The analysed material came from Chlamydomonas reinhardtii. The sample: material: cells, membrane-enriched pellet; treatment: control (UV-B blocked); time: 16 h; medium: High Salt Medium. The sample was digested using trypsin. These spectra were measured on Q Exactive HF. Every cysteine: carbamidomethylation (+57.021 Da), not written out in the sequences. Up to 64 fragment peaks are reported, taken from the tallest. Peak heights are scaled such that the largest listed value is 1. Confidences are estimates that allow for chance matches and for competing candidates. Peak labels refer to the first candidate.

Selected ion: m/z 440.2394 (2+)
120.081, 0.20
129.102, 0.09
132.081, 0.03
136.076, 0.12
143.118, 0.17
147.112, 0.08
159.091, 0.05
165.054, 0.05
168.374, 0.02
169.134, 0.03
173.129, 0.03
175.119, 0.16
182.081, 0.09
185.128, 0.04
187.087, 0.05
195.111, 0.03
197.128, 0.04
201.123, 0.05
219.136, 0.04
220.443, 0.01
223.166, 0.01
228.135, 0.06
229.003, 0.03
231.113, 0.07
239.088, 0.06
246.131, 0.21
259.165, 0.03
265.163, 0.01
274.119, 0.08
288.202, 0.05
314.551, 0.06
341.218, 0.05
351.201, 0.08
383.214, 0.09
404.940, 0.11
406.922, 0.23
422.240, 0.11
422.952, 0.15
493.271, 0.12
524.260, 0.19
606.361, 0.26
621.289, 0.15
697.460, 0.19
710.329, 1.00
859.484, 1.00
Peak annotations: y1 +K at 147.112, y3 +GF at 351.201, y4 +A at 422.240, y5 +A at 493.271, y6 +L at 606.361, b2 +SW at 274.119, y1-H2O at 129.102, immonium F at 120.081, immonium W at 159.091
ID: SWLAAGFK
ID confidence: 99%
Chemical formula: C43H62N10O10
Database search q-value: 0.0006
Organism: Chlamydomonas reinhardtii
Observed mass: 878.464 Da